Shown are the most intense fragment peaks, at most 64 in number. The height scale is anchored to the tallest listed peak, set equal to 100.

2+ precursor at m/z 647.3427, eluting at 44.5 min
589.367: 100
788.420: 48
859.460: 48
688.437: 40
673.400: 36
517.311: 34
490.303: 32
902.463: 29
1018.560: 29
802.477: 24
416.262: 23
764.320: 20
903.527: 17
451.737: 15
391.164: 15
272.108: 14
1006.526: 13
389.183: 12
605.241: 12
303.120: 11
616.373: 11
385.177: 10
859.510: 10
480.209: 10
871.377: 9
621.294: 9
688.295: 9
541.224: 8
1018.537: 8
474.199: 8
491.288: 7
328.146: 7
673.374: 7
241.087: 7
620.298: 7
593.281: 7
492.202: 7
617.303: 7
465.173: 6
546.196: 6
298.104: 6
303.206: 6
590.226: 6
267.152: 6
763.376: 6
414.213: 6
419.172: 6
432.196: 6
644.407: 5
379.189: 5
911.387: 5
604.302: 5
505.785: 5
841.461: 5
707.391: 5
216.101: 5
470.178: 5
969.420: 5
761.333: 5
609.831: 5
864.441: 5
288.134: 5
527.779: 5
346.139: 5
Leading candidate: GAFDTNVVTLTR
Match probability: 99%
Lower-ranked matches: -
Formula: C56H92N16O19
Calculated mass: 1292.6725 Da
Mass error: -1.2 ppm
Intensity explained: 34%
Backbone bonds with an ion: 7 of 11
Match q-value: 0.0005
Measured neutral mass: 1292.671 Da
What each peak is: y4 490.30, y5 589.37, y6 688.44, y7 802.48, y8 903.53, y9 1018.56, b4 391.16, b5 492.20, b10 1018.54, y11-H2O^2 609.83, b5-H2O 474.20, b7-NH3 688.30

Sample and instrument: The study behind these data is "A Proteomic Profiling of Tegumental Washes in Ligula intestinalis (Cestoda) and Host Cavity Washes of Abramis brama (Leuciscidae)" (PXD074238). Recorded for this sample: extract: PBS wash with protease inhibitors. Peptides were generated by digestion with trypsin. These spectra were measured on timsTOF Pro.